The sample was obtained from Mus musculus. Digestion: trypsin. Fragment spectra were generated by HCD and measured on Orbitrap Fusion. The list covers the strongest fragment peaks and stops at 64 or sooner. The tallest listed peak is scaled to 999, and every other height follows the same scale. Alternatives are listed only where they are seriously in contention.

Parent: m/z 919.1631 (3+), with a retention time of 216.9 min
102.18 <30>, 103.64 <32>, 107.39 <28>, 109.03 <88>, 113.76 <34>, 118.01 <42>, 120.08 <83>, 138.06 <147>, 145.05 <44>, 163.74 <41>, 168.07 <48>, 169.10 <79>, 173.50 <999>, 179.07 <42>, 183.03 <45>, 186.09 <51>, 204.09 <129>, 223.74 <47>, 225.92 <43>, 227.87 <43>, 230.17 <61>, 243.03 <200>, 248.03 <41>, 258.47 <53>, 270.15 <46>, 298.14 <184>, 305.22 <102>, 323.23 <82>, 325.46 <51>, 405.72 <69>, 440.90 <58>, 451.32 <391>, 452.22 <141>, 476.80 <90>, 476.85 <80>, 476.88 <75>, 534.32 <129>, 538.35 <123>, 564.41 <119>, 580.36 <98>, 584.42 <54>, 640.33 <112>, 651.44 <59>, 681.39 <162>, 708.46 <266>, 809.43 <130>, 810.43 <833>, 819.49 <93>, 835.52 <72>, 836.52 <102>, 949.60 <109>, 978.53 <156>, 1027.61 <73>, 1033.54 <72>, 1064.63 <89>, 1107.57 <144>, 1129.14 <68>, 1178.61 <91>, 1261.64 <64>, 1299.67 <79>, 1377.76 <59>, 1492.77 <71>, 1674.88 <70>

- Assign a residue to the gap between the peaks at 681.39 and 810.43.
  The spacing of 129.04 matches glutamate (E), whose residue mass is 129.04.

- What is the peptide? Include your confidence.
  [TMTpro]-TGAFEPAEATVNAQDLQGSLK[TMTpro] 99%

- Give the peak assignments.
  451.32 → y1
564.41 → y2
651.44 → y3
708.46 → y4
836.52 → y5
949.60 → y6
1064.63 → y7
1377.76 → y10
534.32 → b3
681.39 → b4
810.43 → b5
978.53 → b7
1107.57 → b8
1178.61 → b9
1492.77 → b12
819.49 → y5-NH3
1261.64 → b10-H2O
169.10 → int PA
186.09 → int NA
298.14 → int EPA
120.08 → imm F
305.22 → whole tag

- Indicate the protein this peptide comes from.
  Notchless protein homolog 1 (Nle1, Q8VEJ4), residues 303 to 323.

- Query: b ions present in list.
  b3, b4, b5, b7, b8, b9 and b12.

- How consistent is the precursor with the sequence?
  The m/z should be 919.1634 in theory, so the error is -0.4 ppm.

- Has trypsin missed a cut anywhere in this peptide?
  Count: 0.